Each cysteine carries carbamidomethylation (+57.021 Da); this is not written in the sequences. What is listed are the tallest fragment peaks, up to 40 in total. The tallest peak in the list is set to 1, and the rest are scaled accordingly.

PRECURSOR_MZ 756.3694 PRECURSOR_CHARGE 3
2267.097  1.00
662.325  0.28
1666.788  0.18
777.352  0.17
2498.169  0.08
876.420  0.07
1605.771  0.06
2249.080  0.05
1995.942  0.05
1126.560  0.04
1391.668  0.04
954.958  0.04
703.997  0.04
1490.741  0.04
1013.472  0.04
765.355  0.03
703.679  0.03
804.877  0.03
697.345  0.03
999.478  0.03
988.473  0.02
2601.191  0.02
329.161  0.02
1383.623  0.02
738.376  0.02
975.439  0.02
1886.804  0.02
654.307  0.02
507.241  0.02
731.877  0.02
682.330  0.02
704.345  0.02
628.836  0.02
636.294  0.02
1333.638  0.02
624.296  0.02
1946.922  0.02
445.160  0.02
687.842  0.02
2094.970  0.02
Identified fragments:
- 662.325: y5
- 777.352: y6 +D
- 876.420: y7 +V
- 1013.472: y8 +H
- 507.241: y8 2+
- 1126.560: y9 +L
- 765.355: y12 2+ +CDK
- 1666.788: y13 +H
- 954.958: y15 2+ +EL
- 1995.942: y16 +S
- 703.679: y17 3+ +L
- 738.376: b7
- 1391.668: b12
- 1490.741: b13 +V
- 1605.771: b14 +D
- 2267.097: prec
Candidates:
* ASLSELHCDKLHVDPENFR [high]
Formula: C97H151N29O32S | Monoisotopic mass: 2266.0801 Da | Matched intensity: 78% | Neutral mass: 2266.086 Da | Peptide ends: one end was not made by the enzyme | Stretches of unproven order: A1-S2, E5-L6, C8-K10, P15-R19

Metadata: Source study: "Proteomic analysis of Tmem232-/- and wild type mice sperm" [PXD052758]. Source species: Mus musculus. Experimental condition: material: sperm from caudal epididymis; time: 8 weeks old; multiplexed genotypes: Tmem232 knockout and wild type. Digestion was done with trypsin. MS instrument: timsTOF Pro. The peak lists were processed by MaxQuant, which moves fragments of known charge to their 1+ m/z.